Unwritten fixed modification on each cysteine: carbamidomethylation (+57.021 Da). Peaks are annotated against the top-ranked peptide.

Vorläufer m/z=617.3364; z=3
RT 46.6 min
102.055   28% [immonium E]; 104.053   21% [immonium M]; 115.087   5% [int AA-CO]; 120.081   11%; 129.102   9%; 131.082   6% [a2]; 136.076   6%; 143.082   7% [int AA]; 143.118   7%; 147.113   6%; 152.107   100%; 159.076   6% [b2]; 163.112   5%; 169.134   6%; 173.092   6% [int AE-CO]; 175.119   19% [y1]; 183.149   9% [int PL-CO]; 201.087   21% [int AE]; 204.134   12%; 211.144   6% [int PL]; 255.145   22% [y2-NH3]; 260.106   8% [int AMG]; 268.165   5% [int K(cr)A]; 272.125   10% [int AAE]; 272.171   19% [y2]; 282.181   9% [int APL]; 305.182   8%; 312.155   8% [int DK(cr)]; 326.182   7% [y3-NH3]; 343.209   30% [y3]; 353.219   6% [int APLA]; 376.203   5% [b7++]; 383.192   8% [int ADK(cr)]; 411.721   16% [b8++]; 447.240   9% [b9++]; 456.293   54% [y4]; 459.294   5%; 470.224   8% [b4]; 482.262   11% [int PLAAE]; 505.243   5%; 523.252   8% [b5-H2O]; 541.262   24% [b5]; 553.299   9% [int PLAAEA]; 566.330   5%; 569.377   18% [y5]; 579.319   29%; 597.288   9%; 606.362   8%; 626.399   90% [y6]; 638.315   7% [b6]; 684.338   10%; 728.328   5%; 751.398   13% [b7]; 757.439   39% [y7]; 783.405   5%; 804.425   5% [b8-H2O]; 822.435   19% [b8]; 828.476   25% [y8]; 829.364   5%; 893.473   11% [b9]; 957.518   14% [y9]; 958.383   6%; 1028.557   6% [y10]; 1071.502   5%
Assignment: SADK(cr)APLAAEAMGIIAPR - good, 90%
Elemental formula: C81H136N22O25S
Precursor error: +5.7 ppm
Bond coverage: 15 of 17
Protein: Acetyl-coenzyme A carboxylase carboxyl transferase subunit alpha (accA, P0ABD6)
Organism: Escherichia coli
Neutral mass: 1848.987 Da

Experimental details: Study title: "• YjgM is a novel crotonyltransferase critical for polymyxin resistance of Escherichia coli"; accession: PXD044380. Taxon: Escherichia coli. Proteolysis: trypsin. Peptides were fragmented with HCD and the spectra were recorded on Q Exactive.